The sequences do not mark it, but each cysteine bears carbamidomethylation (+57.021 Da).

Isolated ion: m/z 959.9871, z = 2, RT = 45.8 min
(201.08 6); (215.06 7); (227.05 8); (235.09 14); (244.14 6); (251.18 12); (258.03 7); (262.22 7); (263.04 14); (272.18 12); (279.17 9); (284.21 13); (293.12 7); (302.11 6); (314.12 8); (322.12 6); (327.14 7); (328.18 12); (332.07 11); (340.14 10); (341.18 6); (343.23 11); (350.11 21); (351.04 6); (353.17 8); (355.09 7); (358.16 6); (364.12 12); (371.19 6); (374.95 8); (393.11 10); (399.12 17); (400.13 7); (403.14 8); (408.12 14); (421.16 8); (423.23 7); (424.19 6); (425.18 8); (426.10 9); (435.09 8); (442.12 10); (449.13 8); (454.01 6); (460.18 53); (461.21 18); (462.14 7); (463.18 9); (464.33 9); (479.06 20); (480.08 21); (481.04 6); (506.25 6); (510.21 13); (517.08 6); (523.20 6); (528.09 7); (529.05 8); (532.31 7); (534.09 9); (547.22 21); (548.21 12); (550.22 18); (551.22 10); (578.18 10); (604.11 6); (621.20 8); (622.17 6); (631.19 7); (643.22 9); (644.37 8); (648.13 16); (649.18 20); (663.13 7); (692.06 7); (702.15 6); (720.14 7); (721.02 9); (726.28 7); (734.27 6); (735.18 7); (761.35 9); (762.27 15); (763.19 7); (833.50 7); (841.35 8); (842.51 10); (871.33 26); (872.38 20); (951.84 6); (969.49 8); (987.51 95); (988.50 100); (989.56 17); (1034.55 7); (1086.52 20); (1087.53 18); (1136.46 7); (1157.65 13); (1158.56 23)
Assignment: ALVDYEAAVPEITSPTDK
ID confidence: 0.99
Molecular formula: C85H135N19O31
Calculated mass: 1917.9571 Da
Precursor error: +1.3 ppm
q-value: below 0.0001
Order not shown by the fragments: A1-V3, Y5-A7, P10-E11, P15-T16, D17-K18
Labelled peaks: 244.14: y2-H2O; 262.22: y2; 284.21: b3; 371.19: a4; 399.12: b4; 400.13: b4+i; 442.12: y4-H2O; 460.18: y4; 461.21: y4+i; 547.22: y5; 631.19: y6-NH3; 648.13: y6; 734.27: a7; 761.35: y7; 762.27: b7; 763.19: b7+i; 833.50: b8; 969.49: y9-H2O; 987.51: y9; 1086.52: y10; 1157.65: y11; 1158.56: b11

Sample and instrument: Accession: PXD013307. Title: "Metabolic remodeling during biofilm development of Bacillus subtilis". Organism of origin: Bacillus subtilis subsp. subtilis NCIB 3610 = ATCC 6051 = DSM 10. Experimental condition: strain: NCIB 3610; material: pellicle biofilm cells; time: 32 h. For digestion, trypsin was used. These are HCD spectra. The fragment scans are low resolution (about ±0.5 m/z).